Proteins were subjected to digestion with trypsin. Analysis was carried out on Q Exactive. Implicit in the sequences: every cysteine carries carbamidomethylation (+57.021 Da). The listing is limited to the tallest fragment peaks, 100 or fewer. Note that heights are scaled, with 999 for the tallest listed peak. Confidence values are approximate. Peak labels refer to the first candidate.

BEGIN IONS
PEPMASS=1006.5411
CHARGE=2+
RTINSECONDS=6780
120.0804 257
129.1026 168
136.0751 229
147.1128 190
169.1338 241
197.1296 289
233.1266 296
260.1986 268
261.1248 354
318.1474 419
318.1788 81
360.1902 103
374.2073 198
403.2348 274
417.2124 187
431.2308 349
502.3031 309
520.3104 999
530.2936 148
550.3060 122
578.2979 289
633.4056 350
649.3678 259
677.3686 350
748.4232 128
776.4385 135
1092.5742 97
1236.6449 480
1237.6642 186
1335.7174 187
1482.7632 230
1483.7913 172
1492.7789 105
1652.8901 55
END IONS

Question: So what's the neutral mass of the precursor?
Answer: 2011.068 Da = 2 × (m/z − 1.00728).

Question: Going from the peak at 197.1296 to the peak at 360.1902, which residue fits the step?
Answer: Between the peaks lies a gap of 163.0606, matching tyrosine (Y), for which the residue mass is 163.0633.

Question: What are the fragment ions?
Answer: 520.31 y4, 1236.64 y12, 318.15 internal PYG, 261.12 internal PY, 633.41 y5, 677.37 b6, 431.23 internal PYGL, 502.30 y4-H2O, 233.13 internal PY-CO, 578.30 internal PYGLF, 197.13 b2, 260.20 y2, 649.37 a6, 120.08 immonium F, 169.13 a2, 1482.76 y14, 136.08 immonium Y, 374.21 internal LPY, 147.11 y1, 417.21 b4, 1335.72 y13, 129.10 y1-H2O, 530.29 b5, 776.44 b7, 748.42 y6, 1492.78 b15, 360.19 b3, 1092.57 y10, 318.18 internal GLF, 1652.89 y16

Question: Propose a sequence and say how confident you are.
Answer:
- VPYGLFVGSSGSLDLPYLK | very high

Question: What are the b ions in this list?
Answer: b2, b3, b4, b5, b6, b7 and b15.

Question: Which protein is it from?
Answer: Chondroitin sulfate proteoglycan 4 (Cspg4, Q00657), residues 143 to 161.

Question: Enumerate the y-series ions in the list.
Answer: y1, y2, y4, y5, y6, y10, y12, y13, y14 and y16.